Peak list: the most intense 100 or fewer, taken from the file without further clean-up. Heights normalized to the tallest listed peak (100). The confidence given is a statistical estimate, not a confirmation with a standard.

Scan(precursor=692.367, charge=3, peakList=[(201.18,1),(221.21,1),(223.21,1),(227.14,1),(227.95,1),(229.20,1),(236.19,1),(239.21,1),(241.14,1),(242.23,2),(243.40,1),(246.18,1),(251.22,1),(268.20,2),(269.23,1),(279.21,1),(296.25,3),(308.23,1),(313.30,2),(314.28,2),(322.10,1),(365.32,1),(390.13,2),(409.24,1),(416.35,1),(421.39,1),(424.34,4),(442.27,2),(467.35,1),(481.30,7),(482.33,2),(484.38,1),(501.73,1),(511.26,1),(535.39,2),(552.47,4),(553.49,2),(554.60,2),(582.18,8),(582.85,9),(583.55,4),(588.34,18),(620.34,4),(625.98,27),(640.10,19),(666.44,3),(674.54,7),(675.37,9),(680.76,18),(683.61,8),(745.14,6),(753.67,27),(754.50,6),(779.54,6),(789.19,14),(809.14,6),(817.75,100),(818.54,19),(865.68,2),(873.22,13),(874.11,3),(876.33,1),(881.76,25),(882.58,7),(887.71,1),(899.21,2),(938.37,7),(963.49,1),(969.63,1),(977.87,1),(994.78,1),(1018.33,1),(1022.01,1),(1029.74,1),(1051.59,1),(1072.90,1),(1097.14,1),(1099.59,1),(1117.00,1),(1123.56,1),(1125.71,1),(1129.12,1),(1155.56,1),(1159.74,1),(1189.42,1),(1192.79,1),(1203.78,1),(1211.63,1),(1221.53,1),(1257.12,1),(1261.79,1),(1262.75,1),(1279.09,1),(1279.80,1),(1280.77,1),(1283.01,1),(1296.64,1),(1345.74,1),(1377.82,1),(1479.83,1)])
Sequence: EALQGANLNGSQIKIEYAR 99%
Formula: C89H147N27O30 | Monoisotopic mass: 2074.0807 Da | Intensity explained: 62% | Bond coverage: 8 of 18 | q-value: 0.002
Explained peaks:
* 817.75 = y15 2+
* 753.67 = y13 2+
* 625.98 = y17 3+
* 881.76 = y16 2+
* 640.10 = y11 2+ or b13-H2O 2+
* 588.34 = y16 3+
* 789.19 = y14 2+
* 582.85 = y10 2+
* 481.30 = b5-H2O
* 938.37 = y17 2+
* 552.47 = b6-H2O
* 424.34 = b4-H2O
* 666.44 = b7-H2O
* 296.25 = b3-H2O
* 482.33 = b5-H2O M+1
* 554.60 = y9 2+
* 390.13 = y6 2+
* 553.49 = b6-H2O M+1

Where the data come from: Material from Arabidopsis thaliana was analysed. The peptides result from digestion with trypsin. Mass spectrometer: LTQ Orbitrap Velos. Low-resolution MS/MS; allow 0.5 m/z on fragment masses.